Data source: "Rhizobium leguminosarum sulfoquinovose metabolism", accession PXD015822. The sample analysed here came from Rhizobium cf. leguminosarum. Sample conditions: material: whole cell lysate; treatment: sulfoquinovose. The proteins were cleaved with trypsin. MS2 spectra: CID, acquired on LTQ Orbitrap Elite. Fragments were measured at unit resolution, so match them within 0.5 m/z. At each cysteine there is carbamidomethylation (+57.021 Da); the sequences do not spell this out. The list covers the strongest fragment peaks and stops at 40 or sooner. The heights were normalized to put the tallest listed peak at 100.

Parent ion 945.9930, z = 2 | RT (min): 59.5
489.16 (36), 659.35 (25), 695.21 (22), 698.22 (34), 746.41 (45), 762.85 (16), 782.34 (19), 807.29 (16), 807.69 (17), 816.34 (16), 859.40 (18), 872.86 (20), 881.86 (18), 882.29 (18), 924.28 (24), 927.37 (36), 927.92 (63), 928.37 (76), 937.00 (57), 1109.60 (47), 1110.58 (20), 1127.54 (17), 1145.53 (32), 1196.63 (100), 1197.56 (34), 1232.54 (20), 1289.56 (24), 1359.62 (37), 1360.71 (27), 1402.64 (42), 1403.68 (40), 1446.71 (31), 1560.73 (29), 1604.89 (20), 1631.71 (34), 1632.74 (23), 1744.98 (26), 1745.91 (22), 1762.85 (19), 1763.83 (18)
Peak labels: 489.16 -> y5, 659.35 -> y7, 695.21 -> b7, 746.41 -> y8, 782.34 -> b8, 816.34 -> b17++, 859.40 -> y9, 872.86 -> b18++ or y18-H2O++, 882.29 -> y18++, 927.37 -> b9-H2O, 928.37 -> b9-NH3, 937.00 -> parent-H2O++, 1109.60 -> y11, 1110.58 -> y11 13C, 1127.54 -> b11-H2O, 1145.53 -> b11, 1196.63 -> y12, 1197.56 -> y12 13C, 1232.54 -> b12, 1289.56 -> b13, 1359.62 -> y13, 1360.71 -> y13 13C, 1402.64 -> b14, 1403.68 -> b14 13C, 1446.71 -> y14, 1560.73 -> b16, 1604.89 -> y16, 1631.71 -> b17, 1632.74 -> b17 13C, 1744.98 -> b18, 1745.91 -> b18 13C, 1762.85 -> y18, 1763.83 -> y18 13C
Hits:
1. KGTGTSYSYSLSGISAALK [very high, 99%]
PTMs: none
Elemental formula: C83H135N21O29
Monoisotopic mass: 1889.9735 Da
Share of listed intensity explained: 85%
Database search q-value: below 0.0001
Measured neutral mass: 1889.971 Da
Stretches of unproven order: G2-T3, G4-T5, Y9-S10, S15-A16